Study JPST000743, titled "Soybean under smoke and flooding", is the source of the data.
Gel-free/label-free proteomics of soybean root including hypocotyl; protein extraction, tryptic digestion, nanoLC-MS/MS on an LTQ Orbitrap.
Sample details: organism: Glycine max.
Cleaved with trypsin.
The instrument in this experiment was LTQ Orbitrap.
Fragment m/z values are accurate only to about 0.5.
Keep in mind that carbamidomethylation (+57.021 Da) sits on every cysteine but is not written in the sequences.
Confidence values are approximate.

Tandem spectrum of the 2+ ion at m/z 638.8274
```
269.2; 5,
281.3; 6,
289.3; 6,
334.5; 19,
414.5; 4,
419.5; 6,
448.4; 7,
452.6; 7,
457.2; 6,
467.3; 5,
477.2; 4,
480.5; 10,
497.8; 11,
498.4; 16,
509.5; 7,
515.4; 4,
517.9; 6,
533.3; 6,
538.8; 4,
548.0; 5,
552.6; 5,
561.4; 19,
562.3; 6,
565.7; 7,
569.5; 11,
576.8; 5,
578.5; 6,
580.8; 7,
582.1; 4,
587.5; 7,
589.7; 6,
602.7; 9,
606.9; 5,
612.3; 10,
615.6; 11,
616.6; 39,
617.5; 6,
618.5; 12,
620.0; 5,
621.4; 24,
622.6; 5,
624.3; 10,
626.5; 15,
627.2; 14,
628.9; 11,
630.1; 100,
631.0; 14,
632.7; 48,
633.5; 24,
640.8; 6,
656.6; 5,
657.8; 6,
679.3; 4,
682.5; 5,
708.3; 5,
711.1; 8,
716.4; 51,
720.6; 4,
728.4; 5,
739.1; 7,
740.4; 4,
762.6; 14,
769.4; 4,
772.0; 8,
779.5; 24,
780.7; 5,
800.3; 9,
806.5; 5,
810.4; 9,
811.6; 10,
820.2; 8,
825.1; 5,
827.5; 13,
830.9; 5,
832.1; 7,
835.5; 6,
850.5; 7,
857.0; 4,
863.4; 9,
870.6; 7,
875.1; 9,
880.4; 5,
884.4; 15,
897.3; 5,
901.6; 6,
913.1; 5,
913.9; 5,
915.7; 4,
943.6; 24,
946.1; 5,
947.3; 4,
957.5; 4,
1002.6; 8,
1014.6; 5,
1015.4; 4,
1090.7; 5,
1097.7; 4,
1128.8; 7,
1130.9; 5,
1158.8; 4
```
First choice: WFNLFATQLH, 99%
Chemical formula: C63H85N15O14
Error: +0.2 ppm
Bonds covered: 6 of 9
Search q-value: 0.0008
Measured neutral mass: 1275.640 Da
Termini: one end was not made by the enzyme
Residues whose order the peaks leave open: T7-H10
Explained peaks:
m/z 448.4: b3
m/z 498.4: y4
m/z 561.4: b4
m/z 562.3: b4 13C
m/z 569.5: y5
m/z 630.1: parent-18^2
m/z 716.4: y6
m/z 779.5: b6
m/z 811.6: y7-18
m/z 943.6: y8
m/z 1090.7: y9